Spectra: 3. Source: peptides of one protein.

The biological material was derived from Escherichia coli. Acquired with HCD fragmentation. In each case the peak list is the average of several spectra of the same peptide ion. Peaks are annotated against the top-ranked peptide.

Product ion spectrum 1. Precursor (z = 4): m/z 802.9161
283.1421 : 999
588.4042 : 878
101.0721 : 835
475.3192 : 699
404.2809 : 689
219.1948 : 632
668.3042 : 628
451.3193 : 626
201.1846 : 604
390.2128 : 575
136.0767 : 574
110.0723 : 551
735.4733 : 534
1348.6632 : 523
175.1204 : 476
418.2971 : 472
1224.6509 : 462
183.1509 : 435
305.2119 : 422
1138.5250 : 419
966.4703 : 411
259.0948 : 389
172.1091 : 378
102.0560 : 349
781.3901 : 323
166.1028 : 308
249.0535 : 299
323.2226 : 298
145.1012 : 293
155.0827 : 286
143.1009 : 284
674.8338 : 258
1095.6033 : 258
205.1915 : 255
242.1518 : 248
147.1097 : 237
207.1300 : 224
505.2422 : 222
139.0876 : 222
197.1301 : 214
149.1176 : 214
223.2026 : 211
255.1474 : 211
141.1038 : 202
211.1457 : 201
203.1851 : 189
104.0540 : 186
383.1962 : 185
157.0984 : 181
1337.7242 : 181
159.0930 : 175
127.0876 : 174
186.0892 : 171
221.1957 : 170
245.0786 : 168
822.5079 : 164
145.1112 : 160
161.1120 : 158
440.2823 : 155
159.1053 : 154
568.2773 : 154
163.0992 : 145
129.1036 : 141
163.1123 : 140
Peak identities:
175.1204	y1 +R
390.2128	y3 +TN
505.2422	y4 +D
668.3042	y5 +Y
781.3901	y6 +I
966.4703	y8 +GQ
1138.5250	y10 +GD
1348.6632	y12 +PL
674.8338	y12^2+
404.2809	b1 +[iTRAQ8plex]-V
475.3192	b2 +A
588.4042	b3 +L
735.4733	b4 +F
822.5079	b5 +S
1095.6033	b8 +TGD
1224.6509	b9 +E
1337.7242	b10 +L
283.1421	internal PGQ
383.1962	internal PLGD
568.2773	internal PLGDGQ
101.0721	Q immonium
102.0560	E immonium
136.0767	Y immonium
305.2119	intact tag
Assignment: [iTRAQ8plex]-VALFSTGDELQLPGQPLGDGQIYDTNR (almost certain)

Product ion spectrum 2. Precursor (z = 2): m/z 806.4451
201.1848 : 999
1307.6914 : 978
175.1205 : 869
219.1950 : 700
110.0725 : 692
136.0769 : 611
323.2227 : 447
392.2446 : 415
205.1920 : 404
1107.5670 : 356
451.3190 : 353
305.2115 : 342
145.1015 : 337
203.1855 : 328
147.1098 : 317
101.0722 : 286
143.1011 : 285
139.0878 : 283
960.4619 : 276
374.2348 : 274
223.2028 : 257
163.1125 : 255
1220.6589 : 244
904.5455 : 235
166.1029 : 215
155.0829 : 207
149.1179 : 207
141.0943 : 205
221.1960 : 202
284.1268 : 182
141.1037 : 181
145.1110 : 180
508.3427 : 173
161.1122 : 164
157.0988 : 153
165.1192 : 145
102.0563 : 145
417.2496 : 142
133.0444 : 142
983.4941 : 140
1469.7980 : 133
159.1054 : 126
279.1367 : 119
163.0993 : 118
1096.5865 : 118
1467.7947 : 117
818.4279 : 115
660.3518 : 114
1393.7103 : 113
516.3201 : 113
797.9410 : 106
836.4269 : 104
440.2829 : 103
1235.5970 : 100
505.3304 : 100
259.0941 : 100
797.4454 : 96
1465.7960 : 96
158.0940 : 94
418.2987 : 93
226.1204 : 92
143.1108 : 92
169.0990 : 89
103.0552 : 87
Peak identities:
175.1205	y1 +R
417.2496	y3 +LE
516.3201	y4 +V
1107.5670	y9
1220.6589	y10 +L
392.2446	b1 +[iTRAQ8plex]-S
505.3304	b2 +L
836.4269	b5 +GNC[Carbamidomethyl]
983.4941	b6 +F
1096.5865	b7 +I
158.0940	y1-NH3
818.4279	b5-H2O
797.4454	parent-H2O^2+
797.9410	parent-NH3^2+
102.0563	E immonium
133.0444	C(cam) immonium
305.2115	intact tag
Assignment: [iTRAQ8plex]-SLGNC[Carbamidomethyl]FIVLER (almost certain)

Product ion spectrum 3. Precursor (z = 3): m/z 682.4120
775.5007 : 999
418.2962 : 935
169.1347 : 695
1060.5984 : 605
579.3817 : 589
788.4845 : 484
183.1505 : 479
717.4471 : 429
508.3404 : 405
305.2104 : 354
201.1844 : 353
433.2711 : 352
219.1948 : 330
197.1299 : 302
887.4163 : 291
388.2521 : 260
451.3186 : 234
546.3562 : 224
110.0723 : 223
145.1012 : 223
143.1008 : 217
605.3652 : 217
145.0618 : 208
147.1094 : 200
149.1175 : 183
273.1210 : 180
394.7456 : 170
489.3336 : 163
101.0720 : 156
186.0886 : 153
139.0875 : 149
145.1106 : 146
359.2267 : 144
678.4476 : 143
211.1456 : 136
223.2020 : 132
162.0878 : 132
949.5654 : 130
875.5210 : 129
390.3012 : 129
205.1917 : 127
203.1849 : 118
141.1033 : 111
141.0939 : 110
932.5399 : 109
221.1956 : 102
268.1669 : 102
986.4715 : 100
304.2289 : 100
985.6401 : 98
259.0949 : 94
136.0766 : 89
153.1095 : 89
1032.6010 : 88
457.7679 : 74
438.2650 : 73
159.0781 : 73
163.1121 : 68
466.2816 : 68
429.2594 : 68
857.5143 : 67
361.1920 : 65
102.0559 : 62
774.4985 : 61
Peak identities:
451.3186	y1 +K[iTRAQ8plex]
508.3404	y2 +G
579.3817	y3 +A
678.4476	y4 +V
775.5007	y5 +P
388.2521	y5^2+
985.6401	y7 +PL
418.2962	b1 +[iTRAQ8plex]-L
489.3336	b2 +A
717.4471	b4 +DI
788.4845	b5 +A
875.5210	b6 +S
932.5399	b7 +G
1060.5984	b8 +Q
857.5143	b6-H2O
390.3012	a1
1032.6010	a8
145.0618	internal SG
159.0781	internal AS
169.1347	internal PV-CO
183.1505	internal PL-CO
186.0886	internal GQ
197.1299	internal PV
211.1456	internal PL
268.1669	internal PVA
273.1210	internal SGQ
101.0720	Q immonium
305.2104	intact tag
Assignment: [iTRAQ8plex]-LADIASGQPLPVAGK[iTRAQ8plex] (almost certain)

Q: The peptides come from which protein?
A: Molybdopterin molybdenumtransferase (moeA, P12281).

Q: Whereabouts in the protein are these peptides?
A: LADIASGQPLPVAGK (65-79), VALFSTGDELQLPGQPLGDGQIYDTNR (180-206), SLGNCFIVLER (378-388).

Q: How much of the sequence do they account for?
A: covered=53; length=411 residues; coverage=13%